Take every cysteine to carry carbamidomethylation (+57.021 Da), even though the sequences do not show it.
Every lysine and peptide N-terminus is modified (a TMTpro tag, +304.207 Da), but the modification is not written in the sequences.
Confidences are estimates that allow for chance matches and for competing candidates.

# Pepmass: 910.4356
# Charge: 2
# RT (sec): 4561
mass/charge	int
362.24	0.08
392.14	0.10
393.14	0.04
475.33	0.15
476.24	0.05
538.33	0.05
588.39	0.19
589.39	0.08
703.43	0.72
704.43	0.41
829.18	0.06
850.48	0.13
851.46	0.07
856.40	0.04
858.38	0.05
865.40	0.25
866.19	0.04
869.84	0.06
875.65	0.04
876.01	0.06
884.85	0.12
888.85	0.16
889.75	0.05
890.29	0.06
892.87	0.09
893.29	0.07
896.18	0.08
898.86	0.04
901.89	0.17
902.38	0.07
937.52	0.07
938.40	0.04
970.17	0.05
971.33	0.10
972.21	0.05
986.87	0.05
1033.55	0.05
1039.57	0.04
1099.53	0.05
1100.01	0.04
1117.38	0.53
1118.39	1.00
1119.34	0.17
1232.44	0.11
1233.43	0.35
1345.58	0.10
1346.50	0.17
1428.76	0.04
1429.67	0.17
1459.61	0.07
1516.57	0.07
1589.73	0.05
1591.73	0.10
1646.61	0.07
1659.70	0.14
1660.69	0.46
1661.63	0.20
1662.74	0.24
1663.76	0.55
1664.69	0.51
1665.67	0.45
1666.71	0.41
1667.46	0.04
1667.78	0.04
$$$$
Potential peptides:
1) GLLDFSTCTECGR (65%)
2) GILDFSTCTECGR (30%)
Matched peaks under the best match: b1 (362.24); y3 (392.14); b2 (475.33); b2 13C (476.24); b3 (588.39); b3 13C (589.39); b4 (703.43); b4 13C (704.43); b5 (850.48); b5 13C (851.46); y7-H2O (865.40); b6 (937.52); b6 13C (938.40); y9-H2O (1099.53); y9 (1117.38); y10 (1232.44); y11 (1345.58); b10 (1428.76)

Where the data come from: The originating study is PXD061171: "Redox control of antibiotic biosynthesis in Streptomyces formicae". The sample under study is from Streptomyces formicae. Conditions of this sample: material: whole-cell biomass; medium: SFM agar; time: 5 days growth. The protease used was trypsin. Run on Orbitrap Eclipse, fragmented with CID. Expect fragment mass errors of up to 0.5 m/z.